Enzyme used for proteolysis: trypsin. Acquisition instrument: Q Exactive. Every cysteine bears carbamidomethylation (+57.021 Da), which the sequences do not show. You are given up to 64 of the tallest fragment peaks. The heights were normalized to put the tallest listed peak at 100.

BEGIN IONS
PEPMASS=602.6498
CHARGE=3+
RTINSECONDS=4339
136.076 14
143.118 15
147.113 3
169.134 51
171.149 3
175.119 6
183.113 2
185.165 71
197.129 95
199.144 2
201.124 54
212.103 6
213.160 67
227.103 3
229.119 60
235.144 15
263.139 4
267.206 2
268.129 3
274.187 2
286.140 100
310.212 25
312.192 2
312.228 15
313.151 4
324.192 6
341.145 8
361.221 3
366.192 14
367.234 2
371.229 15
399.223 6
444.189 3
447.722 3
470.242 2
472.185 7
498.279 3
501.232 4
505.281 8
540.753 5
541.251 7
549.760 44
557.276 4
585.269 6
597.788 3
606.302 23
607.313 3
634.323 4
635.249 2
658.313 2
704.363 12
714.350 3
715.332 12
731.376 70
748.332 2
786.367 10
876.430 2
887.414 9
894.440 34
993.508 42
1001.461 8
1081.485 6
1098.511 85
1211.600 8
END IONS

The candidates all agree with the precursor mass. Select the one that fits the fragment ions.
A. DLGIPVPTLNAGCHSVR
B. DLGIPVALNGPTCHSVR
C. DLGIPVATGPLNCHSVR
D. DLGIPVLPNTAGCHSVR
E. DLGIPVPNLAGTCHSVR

DLGIPVLPNTAGCHSVR, candidate D.

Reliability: 99%
Ions assigned: 286.140 b3; 197.129 internal PV; 1098.511 y10; 229.119 b2; 201.124 a2; 169.134 internal PV-CO; 549.760 y10²⁺; 310.212 internal IPV; 606.302 y11²⁺; 371.229 a4; 715.332 y6; 704.363 y13²⁺; 786.367 y7; 887.414 y8; 1211.600 y11; 1001.461 y9; 541.251 y10-NH3²⁺; 212.103 internal PN; 175.119 y1; 1081.485 y10-NH3; 399.223 b4; 540.753 y10-H2O²⁺; 501.232 y9²⁺; 313.151 internal PNT; 597.788 y11-NH3²⁺; 361.221 y3; 498.279 y4; 268.129 b3-H2O; 367.234 internal GIPV; 274.187 y2; 658.313 y5
Probably mixed in: LVVYPENMLK (2+), giving 147.113 y1; 213.160 b2; 312.228 b3; 505.281 y4; 634.323 y5; 731.376 y6; 894.440 y7; 993.508 y8